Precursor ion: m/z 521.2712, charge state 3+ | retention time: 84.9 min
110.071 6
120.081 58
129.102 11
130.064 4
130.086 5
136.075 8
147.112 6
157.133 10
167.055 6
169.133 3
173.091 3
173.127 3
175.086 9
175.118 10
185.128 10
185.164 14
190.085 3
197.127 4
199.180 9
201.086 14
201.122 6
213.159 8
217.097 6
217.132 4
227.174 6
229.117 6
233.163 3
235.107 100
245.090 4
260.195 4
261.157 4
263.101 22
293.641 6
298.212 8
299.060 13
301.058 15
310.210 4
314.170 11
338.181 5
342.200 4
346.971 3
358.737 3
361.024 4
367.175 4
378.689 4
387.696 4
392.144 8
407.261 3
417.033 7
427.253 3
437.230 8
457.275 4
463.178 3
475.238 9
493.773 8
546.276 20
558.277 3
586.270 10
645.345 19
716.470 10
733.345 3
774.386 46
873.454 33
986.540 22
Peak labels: y1 175.118, y2 338.181, y3 475.238, y4 546.276, y5 645.345, y6 774.386, y6 2+ 387.696, y7 873.454, y7 2+ 437.230, y8 986.540, y8 2+ 493.773, b2 263.101, b3 392.144, b4 463.178, y6-H2O 2+ 378.689, b2-H2O 245.090, a2 235.107, int AI-CO 157.133, int EA-CO 173.091, int AI 185.128, int LV-CO 185.164, int IL-CO 199.180, int EA 201.086, int VE-CO 201.122, int LV 213.159, int IL 227.174, int VE 229.117, int AIL 298.212, int EAI 314.170, int LVE 342.200, int EAIL 427.253, Imm-H 110.071, Imm-F 120.081, Imm-Y 136.075
Sequence: DFEAILVEVAHYR (confident, 99%)
PTMs: none | Formula: C72H108N18O21 | Theoretical neutral mass: 1560.7936 Da | Mass error: -1.2 ppm | Cleavages seen: 11 of 12 | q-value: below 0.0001 | Measured neutral mass: 1560.792 Da | Order taken from the database: D1-F2

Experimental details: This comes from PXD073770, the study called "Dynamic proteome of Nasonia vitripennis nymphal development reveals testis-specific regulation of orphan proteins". The sample comes from Nasonia vitripennis. For digestion, trypsin was used. Run on Q Exactive HF.